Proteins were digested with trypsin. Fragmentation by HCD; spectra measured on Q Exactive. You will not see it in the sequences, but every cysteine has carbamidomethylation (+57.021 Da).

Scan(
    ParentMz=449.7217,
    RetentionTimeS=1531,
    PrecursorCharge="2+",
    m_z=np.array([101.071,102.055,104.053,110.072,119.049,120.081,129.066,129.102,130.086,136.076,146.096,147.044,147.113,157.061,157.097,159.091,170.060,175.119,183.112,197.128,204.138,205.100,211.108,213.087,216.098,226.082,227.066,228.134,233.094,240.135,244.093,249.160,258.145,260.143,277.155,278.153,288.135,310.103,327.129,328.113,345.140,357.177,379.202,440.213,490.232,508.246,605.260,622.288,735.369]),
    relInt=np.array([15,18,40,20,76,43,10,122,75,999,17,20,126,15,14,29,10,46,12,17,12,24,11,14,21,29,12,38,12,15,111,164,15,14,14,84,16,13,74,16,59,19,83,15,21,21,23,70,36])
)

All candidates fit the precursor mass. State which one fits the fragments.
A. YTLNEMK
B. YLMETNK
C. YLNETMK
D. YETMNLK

Best fit: C
Compare the matched b and y ions: 3 for A, 4 for B, 7 for C and 2 for D.

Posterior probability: 0.99
Identified fragments: 147.11: y1, 278.15: y2, 379.20: y3, 508.25: y4, 622.29: y5, 735.37: y6, 277.16: b2, 129.10: y1-H2O, 130.09: y1-NH3, 260.14: y2-H2O, 490.23: y4-H2O, 605.26: y5-NH3, 249.16: a2, 205.10: int. TM-CO, 216.10: int. NE-CO, 226.08: int. NE-H2O, 228.13: int. LN, 233.09: int. TM, 244.09: int. NE, 327.13: int. NET-H2O, 345.14: int. NET, 357.18: int. LNE, 102.06: E immonium, 104.05: M immonium, 136.08: Y immonium